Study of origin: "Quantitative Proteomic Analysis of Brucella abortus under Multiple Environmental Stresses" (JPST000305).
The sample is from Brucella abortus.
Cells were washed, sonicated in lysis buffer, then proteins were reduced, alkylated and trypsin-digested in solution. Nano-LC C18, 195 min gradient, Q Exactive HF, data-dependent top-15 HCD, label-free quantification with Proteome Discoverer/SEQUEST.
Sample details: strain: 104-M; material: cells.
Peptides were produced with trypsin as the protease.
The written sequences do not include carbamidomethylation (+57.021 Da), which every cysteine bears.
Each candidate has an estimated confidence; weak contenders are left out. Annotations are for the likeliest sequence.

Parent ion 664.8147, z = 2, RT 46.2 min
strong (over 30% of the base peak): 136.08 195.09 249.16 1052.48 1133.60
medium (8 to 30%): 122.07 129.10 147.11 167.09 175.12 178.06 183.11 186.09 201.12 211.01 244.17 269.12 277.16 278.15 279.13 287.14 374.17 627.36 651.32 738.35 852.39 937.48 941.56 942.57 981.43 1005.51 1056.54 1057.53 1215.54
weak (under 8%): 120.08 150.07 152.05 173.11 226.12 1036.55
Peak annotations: 147.11 -> y1 +K | 278.15 -> y2 +M | 651.32 -> y5 +PFE | 738.35 -> y6 +S | 852.39 -> y7 +N | 981.43 -> y8 +E | 1052.48 -> y9 +A | 1215.54 -> y10 +Y | 277.16 -> b2 +IY | 129.10 -> y1-H2O | 249.16 -> a2 | 374.17 -> int(PFE) | 120.08 -> immonium F | 136.08 -> immonium Y
Ranked matches: {"IYAENSPFEMK": 0.99}
Elemental formula: C60H89N13O19S
Bonds covered: 8 of 10
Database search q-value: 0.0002